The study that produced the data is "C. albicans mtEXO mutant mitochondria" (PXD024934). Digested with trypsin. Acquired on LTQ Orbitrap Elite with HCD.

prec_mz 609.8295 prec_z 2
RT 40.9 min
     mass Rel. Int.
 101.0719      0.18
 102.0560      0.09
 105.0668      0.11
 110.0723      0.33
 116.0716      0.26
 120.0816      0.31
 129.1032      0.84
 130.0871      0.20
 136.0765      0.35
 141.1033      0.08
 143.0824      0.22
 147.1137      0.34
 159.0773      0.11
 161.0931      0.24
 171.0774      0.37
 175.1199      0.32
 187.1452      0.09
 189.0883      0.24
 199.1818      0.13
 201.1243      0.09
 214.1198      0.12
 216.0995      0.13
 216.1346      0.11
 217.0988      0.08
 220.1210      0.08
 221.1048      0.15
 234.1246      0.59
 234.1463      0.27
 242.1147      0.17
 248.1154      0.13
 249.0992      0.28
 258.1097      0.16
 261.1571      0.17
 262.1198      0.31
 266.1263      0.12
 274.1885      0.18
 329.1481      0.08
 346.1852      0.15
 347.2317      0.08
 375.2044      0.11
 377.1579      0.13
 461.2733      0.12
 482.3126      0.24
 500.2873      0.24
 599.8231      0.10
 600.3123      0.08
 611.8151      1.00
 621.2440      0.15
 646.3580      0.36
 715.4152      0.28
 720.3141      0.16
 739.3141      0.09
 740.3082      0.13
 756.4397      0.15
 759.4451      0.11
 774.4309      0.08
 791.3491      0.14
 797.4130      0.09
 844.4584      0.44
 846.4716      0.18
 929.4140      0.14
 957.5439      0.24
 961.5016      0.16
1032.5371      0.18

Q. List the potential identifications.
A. NFIESKPEVR
Assignment confidence: 99%

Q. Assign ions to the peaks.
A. imm E 102.0560 | imm F 120.0816 | y1 175.1199 | a2 234.1246 | b2 262.1198 | y2 274.1885 | b3 375.2044 | y4 500.2873 | y6 715.4152 | y7 844.4584 | y8 957.5439

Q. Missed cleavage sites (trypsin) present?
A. Zero missed sites.

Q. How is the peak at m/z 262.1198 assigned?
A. Identity of m/z 262.1198: b2 - the first 2 residues (NF), charge 1+.